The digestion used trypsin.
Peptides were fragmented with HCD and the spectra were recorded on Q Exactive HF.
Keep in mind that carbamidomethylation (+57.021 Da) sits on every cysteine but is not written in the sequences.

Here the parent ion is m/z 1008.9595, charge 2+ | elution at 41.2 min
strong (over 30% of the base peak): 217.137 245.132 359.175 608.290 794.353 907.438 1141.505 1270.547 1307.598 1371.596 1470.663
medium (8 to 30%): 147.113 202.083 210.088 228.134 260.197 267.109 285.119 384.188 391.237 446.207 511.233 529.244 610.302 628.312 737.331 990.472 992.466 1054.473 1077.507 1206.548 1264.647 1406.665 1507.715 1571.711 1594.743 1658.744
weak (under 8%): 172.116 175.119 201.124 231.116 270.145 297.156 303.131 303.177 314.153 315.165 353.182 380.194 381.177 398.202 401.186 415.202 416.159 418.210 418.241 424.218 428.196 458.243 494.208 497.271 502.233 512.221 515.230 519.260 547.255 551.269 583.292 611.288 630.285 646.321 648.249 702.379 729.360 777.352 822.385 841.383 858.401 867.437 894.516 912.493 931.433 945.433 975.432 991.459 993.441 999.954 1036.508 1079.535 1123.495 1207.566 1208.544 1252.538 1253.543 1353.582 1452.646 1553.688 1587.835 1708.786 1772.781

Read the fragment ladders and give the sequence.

Converting the precursor at m/z 1008.9595 (2+) to neutral mass gives 2015.904 Da.

From a start of water plus a proton (19.018), the y ions read from the C-terminal end:
y1 147.113: +128.095 = K
y2 260.197: +113.084 = L/I
y3 391.237: +131.040 = M
y4 551.269: +160.032 = C(+57.02)
y5 608.290: +57.021 = G
y6 737.331: +129.041 = E
y7 794.353: +57.022 = G
y8 907.438: +113.085 = L/I
y9 1054.473: +147.035 = M(+15.99)
y10 1141.505: +87.032 = S
y11 1270.547: +129.042 = E
y12 1371.596: +101.049 = T
y13 1470.663: +99.067 = V
y14 1571.711: +101.048 = T
y15 1658.744: +87.033 = S
y16 1772.781: +114.037 = N
The gap from the last y ion to the whole peptide (MH+) is 244.13, which corresponds to a gap consistent with F + P, or L/I + M

b ions in order from the N-terminus, measured from a proton (1.007):
b2 245.132: +244.125 = a gap consistent with F + P, or L/I + M
b3 359.175: +114.043 = N
b4 446.207: +87.032 = S
b5 547.255: +101.048 = T
b6 646.321: +99.066 = V

So far the sequence reads [244.125]NSTVTESM(ox)LGEGCMLK, with masses in place of the unread parts. L is written for L/I.

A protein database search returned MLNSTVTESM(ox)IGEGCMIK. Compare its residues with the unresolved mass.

244.125 Da is ML, whose residues add up to 244.125.
The peptide's calculated mass is 2015.904 Da.

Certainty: almost certain
Annotated peaks:
147.11 y1
201.12 internal-TV
202.08 internal-NS
217.14 a2
228.13 internal-LN
245.13 b2
260.20 y2
285.12 internal-NST-H2O
297.16 internal-LNS-H2O
303.13 internal-NST
315.17 internal-LNS
359.18 b3
391.24 y3
418.21 a4
428.20 b4-H2O
446.21 b4
519.26 a5
529.24 b5-H2O
547.26 b5
551.27 y4
608.29 y5
628.31 b6-H2O
646.32 b6
729.36 b7-H2O
737.33 y6
777.35 y14-H2O²⁺
794.35 y7
858.40 b8-H2O
907.44 y8
945.43 b9-H2O
990.47 y9-CH4SO
999.95 prec-H2O²⁺
1054.47 y9
1077.51 y10-CH4SO
1123.50 y10-H2O
1141.51 y10
1206.55 b11-NH3
1252.54 y11-H2O
1253.54 y11-H2O isotope
1270.55 y11
1307.60 y12-CH4SO
1353.58 y12-H2O
1371.60 y12
1406.67 y13-CH4SO
1452.65 y13-H2O
1470.66 y13
1507.72 y14-CH4SO
1553.69 y14-H2O
1571.71 y14
1594.74 y15-CH4SO
1658.74 y15
1708.79 y16-CH4SO
1772.78 y16